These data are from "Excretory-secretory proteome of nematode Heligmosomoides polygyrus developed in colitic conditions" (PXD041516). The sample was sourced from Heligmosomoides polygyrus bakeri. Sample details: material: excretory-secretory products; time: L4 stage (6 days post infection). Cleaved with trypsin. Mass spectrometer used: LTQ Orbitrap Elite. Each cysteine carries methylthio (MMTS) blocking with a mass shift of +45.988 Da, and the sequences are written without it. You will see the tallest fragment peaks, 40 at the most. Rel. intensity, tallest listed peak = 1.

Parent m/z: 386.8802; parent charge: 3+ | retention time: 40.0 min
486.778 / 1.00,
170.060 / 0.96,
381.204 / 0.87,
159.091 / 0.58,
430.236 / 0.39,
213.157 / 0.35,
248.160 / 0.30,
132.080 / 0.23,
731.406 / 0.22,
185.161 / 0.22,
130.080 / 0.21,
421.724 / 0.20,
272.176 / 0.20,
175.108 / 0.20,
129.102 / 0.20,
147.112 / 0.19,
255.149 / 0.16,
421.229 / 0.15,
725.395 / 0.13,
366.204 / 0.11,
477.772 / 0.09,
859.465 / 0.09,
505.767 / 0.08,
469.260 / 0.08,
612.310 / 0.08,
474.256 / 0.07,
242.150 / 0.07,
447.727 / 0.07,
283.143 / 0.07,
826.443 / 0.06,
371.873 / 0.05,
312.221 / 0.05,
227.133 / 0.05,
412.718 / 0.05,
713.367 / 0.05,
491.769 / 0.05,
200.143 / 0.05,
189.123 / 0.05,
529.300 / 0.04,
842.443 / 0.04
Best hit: WLQTRPETK (secure)
Elemental formula: C52H83N15O15 | Theoretical neutral mass: 1157.6193 Da | Error: -0.5 ppm | Bonds covered: 6 of 8 | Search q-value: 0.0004 | Observed mass: 1157.619 Da | Order not shown by the fragments: T4-R5, P6-E7
Ion assignments: 147.11 = y1, 248.16 = y2, 474.26 = y4, 731.41 = y6, 366.20 = y6++, 859.47 = y7, 430.24 = y7++, 486.78 = y8++, 129.10 = y1-H2O, 842.44 = y7-NH3, 421.23 = y7-H2O++, 421.72 = y7-NH3++, 477.77 = y8-H2O++, 447.73 = b7-NH3++, 272.18 = a2, 381.20 = precursor-NH3+++, 242.15 = internal LQ, 159.09 = Imm-W